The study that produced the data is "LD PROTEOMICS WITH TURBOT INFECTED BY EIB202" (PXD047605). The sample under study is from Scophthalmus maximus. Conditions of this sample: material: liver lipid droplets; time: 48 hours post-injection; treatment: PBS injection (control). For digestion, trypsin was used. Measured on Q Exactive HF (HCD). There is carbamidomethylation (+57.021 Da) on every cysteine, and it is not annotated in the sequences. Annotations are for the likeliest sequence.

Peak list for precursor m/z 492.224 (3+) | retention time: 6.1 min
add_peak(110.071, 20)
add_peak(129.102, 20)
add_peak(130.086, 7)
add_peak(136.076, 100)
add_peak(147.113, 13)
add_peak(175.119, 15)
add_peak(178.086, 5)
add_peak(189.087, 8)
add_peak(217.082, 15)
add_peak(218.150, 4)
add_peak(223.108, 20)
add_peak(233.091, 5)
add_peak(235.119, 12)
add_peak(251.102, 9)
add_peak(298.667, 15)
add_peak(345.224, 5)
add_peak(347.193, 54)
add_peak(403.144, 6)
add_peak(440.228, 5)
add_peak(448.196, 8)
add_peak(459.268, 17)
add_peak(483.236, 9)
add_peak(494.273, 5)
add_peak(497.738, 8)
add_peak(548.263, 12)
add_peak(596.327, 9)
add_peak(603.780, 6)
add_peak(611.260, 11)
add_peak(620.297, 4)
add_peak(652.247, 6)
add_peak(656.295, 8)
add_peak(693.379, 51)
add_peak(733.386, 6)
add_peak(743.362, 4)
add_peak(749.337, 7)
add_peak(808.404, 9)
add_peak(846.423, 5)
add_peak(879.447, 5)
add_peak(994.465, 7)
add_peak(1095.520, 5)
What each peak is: 175.119 y1, 345.224 y3, 459.268 y4, 596.327 y5, 298.667 y5++, 693.379 y6, 347.193 y6++, 808.404 y7, 879.447 y8, 440.228 y8++, 994.465 y9, 497.738 y9++, 1095.520 y10, 548.263 y10++, 656.295 y12++, 251.102 b2, 603.780 y11-H2O++, 233.091 b2-H2O, 223.108 a2, 189.087 SE-CO internal, 217.082 SE internal, 235.119 PH internal, 403.144 TDAD internal, 110.071 Imm-H, 136.076 Imm-Y
Best match: YSETDADPHNAVR (confident)
Formula: C61H91N19O24
Theoretical neutral mass: 1473.6484 Da
Explained intensity: 79%
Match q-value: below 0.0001